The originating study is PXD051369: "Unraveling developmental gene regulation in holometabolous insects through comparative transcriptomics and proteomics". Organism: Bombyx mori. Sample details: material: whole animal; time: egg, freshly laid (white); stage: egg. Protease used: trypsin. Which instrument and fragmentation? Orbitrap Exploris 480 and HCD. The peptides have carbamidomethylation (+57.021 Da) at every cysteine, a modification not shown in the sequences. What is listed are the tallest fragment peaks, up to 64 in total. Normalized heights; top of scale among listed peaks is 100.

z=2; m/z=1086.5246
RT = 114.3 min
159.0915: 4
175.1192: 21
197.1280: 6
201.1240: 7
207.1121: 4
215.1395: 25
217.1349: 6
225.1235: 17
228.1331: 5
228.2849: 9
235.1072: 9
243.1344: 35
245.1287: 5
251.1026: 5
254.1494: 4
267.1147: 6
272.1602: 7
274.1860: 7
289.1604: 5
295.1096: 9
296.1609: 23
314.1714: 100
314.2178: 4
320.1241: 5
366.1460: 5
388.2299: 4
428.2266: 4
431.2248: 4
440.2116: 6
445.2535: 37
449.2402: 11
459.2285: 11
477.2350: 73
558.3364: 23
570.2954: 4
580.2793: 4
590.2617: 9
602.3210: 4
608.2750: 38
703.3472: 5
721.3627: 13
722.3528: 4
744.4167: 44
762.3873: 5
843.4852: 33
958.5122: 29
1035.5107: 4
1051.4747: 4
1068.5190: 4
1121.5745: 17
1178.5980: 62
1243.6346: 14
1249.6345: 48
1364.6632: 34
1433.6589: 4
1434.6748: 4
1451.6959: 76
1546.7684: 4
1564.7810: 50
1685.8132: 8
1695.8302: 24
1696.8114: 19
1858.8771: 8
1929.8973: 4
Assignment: [Acetyl]-SLAYMLSDAGYDVWLGNVR
Conf.: probable, 85%
Alternatives: something unlisted [unlikely, 15%]
Modifications: acetylation on the N-terminus
Formula: C98H146N24O30S
Calculated mass: 2171.0357 Da
Intensity explained: 87%
Organism: Bombyx mori
Peaks accounted for: imm W 159.09 | y1 175.12 | internal-LS 201.12 | internal-AY-CO 207.11 | a2 215.14 | b2-H2O 225.12 | internal-AY 235.11 | b2 243.13 | internal-YM-CO 267.11 | y2 274.19 | internal-YM 295.11 | b3-H2O 296.16 | b3 314.17 | internal-AYM 366.15 | y3 388.23 | y4-NH3 428.23 | y4 445.25 | a4 449.24 | b4-H2O 459.23 | b4 477.24 | y5 558.34 | a5 580.28 | b5-H2O 590.26 | b5 608.28 | b6-H2O 703.35 | b6 721.36 | y6 744.42 | y7 843.49 | y8 958.51 | b10 1051.47 | y9 1121.57 | y10 1178.60 | y11 1249.63 | y12 1364.66 | y13-NH3 1434.67 | y13 1451.70 | y14-H2O 1546.77 | y14 1564.78 | y15 1695.83 | y16 1858.88